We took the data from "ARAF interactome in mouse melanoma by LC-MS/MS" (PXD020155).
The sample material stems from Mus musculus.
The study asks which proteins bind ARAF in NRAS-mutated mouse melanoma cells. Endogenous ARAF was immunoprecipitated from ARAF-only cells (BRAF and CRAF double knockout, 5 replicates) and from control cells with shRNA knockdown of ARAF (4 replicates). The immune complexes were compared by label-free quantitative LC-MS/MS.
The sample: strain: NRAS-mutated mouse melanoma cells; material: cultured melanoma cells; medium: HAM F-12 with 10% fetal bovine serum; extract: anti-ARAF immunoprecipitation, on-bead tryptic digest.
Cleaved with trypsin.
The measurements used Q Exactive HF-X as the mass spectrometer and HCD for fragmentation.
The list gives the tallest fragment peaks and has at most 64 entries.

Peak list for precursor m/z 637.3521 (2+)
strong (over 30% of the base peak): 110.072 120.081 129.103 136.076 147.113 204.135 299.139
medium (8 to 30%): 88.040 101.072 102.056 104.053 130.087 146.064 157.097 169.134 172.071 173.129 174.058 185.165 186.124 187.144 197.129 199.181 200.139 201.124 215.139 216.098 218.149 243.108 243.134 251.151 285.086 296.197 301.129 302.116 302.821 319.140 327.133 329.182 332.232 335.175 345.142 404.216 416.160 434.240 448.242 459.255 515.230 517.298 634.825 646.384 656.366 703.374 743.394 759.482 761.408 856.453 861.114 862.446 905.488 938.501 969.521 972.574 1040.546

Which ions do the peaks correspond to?
101.072  imm(Q)
104.053  imm(M)
129.103  y1-H2O
130.087  y1-NH3
146.064  a1
147.113  y1
174.058  b1
186.124  y2-H2O
204.135  y2
285.086  b2-NH3
302.116  b2
329.182  internal-INT
332.232  y3
416.160  b3
515.230  b4
646.384  y6
759.482  y7
972.574  y9

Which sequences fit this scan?
1. [Acetyl]-MQNVINTVKGK, probability 0.99

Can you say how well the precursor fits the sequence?
A theoretical m/z of 637.3503 puts the error at +2.9 ppm.

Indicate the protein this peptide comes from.
Ubiquitin-like-conjugating enzyme ATG3 (Atg3, Q9CPX6), residues 1 to 11.

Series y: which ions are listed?
y1, y2, y3, y6, y7 and y9.

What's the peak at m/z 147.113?
Assignment for m/z 147.113: y1, i.e. the last residue (K), charge 1+.